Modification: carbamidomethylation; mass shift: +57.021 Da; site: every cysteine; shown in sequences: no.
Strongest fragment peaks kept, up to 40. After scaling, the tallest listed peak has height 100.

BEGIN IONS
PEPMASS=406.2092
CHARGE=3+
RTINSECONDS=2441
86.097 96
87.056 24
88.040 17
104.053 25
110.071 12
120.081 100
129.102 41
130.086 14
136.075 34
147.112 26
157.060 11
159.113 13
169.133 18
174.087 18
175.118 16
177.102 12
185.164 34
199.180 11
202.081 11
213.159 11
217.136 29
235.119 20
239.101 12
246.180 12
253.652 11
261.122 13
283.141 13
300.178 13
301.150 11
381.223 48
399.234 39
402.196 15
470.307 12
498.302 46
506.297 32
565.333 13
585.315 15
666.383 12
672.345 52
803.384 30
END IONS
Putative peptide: NSVIMSGFPHK [0.99]
Mods: none; Chemical formula: C54H85N15O15S; Calculated monoisotopic mass: 1215.6070 Da; Error: -1.0 ppm; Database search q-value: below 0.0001; Neutral mass: 1215.606 Da
Peaks accounted for: 147.112 = y1 +K | 381.223 = y3 +PH | 585.315 = y5 +GF | 672.345 = y6 +S | 803.384 = y7 +M | 402.196 = y7++ | 202.081 = b2 +NS | 301.150 = b3 +V | 129.102 = y1-H2O | 130.086 = y1-NH3 | 283.141 = b3-H2O | 87.056 = a1 | 174.087 = a2 | 185.164 = int. VI-CO | 213.159 = int. VI | 235.119 = int. PH | 86.097 = L/I immonium | 104.053 = M immonium | 110.071 = H immonium | 120.081 = F immonium

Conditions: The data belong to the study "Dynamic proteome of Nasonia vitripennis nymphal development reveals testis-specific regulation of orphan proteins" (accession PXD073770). Sample source (organism): Nasonia vitripennis. The protein sample was treated with trypsin for digestion. MS used: Q Exactive HF.